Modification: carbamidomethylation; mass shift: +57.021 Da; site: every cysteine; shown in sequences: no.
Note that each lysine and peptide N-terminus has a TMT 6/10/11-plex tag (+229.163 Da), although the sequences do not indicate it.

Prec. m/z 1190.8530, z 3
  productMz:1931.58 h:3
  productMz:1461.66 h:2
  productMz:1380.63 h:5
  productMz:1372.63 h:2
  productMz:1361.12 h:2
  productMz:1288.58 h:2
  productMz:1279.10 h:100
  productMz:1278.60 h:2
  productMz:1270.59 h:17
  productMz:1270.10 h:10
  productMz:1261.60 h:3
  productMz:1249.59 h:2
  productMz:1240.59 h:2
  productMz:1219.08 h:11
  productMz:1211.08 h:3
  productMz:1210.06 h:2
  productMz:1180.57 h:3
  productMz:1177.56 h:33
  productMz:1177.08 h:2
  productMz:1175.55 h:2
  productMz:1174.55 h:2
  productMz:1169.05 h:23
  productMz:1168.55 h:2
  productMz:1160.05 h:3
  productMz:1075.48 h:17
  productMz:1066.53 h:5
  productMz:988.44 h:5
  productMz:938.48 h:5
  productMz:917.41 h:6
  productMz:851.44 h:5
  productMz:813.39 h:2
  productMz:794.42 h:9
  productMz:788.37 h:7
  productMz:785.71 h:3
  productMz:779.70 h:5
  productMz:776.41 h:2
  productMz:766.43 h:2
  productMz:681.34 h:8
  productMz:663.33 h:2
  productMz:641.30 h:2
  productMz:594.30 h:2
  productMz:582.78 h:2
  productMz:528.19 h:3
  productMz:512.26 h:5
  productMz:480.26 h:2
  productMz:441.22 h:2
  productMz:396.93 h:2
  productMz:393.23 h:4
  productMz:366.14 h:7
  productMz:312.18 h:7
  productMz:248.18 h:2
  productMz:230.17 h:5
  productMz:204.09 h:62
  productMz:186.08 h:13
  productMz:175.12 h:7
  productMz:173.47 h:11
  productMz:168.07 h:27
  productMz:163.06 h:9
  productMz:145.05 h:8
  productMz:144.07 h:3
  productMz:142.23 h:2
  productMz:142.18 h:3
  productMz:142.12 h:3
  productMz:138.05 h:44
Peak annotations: 175.12 is y1, 312.18 is y2, 441.22 is y3, 512.26 is y4, 641.30 is y5, 788.37 is y6, 917.41 is y7, 988.44 is y8, 1075.48 is y9, 1174.55 is y10, 1288.58 is y11, 393.23 is b1, 480.26 is b2, 594.30 is b3, 681.34 is b4, 794.42 is b5, 851.44 is b6, 938.48 is b7, 1066.53 is b8, 1180.57 is b9, 663.33 is b4-H2O, 776.41 is b5-H2O, 766.43 is a5, 138.05 is HexNAc fragment oxonium, 144.07 is HexNAc fragment oxonium, 168.07 is HexNAc-2H2O oxonium, 186.08 is HexNAc-H2O oxonium, 204.09 is HexNAc oxonium, 366.14 is HexHexNAc oxonium, 528.19 is Hex2HexNAc oxonium, 1177.56 is Y0 2+, 1279.10 is Y1 2+, 1380.63 is Y2 2+, 1461.66 is Y3 2+, 230.17 is intact tag
Best candidate: YSNSLGSQN[Glycan:HexNAc2Hex5]VSAEFEAEHR 0.90
Modified residues: an N-glycan of composition HexNAc2Hex5 on N9
Cleavages seen: 18 of 18
From protein: UDP-glucose-glycoprotein glucosyltransferase-like protein (CTHT_0048990, G0SB58)
Protein positions: 321-339
Protein's organism: Chaetomium thermophilum
Neutral mass: 3569.537 Da
Residues whose order the peaks leave open: none

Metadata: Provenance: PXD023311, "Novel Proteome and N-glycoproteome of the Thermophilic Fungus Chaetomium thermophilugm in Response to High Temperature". Origin (species): Thermochaetoides thermophila. Sample details: strain: CGMCC 3.17990; material: mycelium; medium: CCM medium; time: 3 days growth; temperature: 30, 50 and 55 °C mixed in one TMT set; fraction: 6. Proteolysis was carried out with trypsin. Spectra were acquired by HCD fragmentation; the instrument was Q Exactive Plus.